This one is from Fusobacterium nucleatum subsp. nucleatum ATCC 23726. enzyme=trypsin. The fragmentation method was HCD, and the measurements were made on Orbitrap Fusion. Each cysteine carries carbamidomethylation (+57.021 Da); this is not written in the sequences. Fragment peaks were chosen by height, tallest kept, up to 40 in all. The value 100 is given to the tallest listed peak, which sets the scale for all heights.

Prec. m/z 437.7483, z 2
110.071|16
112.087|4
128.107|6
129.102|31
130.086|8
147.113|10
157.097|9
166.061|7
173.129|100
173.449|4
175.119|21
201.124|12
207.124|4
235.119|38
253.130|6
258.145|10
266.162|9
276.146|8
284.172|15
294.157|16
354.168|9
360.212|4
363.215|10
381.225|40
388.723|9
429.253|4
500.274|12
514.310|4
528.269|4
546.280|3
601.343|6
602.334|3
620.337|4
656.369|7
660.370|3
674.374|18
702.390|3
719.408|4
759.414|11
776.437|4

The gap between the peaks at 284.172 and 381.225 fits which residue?
Delta = 97.053; match: proline (P) (residue mass 97.053).

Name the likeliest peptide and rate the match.
SIGVHPHK [0.99]

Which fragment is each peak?
a2 at 173.129; y3 at 381.225; int(HP) at 235.119; y1-H2O at 129.102; y6 at 674.374; int(GVH) at 294.157; Imm-H at 110.071; y2 at 284.172; b2 at 201.124; y4-H2O at 500.274; y3-H2O at 363.215; b3 at 258.145; y1 at 147.113; int(GV) at 157.097; y2-H2O at 266.162; y1-NH3 at 130.086; int(HP-CO) at 207.124

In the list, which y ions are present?
y1, y2, y3 and y6.